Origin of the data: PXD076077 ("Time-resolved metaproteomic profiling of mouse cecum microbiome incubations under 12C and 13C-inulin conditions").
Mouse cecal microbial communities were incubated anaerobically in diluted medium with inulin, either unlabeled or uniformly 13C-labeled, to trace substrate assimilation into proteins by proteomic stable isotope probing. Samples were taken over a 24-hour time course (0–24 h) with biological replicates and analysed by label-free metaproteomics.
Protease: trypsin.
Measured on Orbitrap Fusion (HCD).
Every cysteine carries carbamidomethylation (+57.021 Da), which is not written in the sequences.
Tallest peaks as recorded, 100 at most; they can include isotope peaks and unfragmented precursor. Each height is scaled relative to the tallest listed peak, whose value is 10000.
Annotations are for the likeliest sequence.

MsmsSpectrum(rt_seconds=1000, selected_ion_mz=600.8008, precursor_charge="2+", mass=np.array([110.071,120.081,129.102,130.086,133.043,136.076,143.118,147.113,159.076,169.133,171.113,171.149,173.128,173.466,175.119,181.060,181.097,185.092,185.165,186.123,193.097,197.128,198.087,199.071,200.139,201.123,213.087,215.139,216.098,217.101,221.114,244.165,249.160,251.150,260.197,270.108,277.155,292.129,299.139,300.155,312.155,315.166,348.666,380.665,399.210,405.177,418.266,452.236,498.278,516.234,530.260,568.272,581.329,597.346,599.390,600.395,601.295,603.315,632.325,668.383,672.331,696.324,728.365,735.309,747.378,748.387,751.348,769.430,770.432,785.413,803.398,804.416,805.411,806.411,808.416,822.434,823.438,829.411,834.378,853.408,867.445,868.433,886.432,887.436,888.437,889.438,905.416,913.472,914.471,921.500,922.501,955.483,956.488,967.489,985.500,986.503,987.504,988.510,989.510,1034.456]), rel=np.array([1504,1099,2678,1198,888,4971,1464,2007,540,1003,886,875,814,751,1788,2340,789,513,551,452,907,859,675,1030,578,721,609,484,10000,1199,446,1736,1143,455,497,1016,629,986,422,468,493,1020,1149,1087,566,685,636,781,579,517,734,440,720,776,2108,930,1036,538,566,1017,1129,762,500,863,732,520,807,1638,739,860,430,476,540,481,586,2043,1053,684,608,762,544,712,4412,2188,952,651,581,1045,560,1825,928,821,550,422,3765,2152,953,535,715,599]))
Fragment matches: 147.11 = y1 | 260.20 = y2 | 418.27 = y4 | 581.33 = y5 | 728.37 = y6 | 829.41 = y7 | 886.43 = y8 | 985.50 = y9 | 216.10 = b2 | 315.17 = b3 | 129.10 = y1-H2O | 130.09 = y1-NH3 | 822.43 = y8-CH4SO | 921.50 = y9-CH4SO | 967.49 = y9-H2O | 198.09 = b2-H2O | 199.07 = b2-NH3 | 405.18 = internal VGTM(ox) | 136.08 = Imm-Y | 217.10 = b2 13C | 823.44 = y8-CH4SO 13C | 887.44 = y8 13C | 888.44 = y8 13C2 | 889.44 = y8 13C3 | 922.50 = y9-CH4SO 13C | 986.50 = y9 13C | 987.50 = y9 13C2 | 988.51 = y9 13C3
Interpretation: SQVGTM(ox)YGTLK - firm
PTMs: oxidation on M6; Molecular formula: C51H85N13O18S; Precursor error: +1.2 ppm; Matched intensity: 46%; Backbone bonds with an ion: 8 of 10; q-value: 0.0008; Measured neutral mass: 1199.587 Da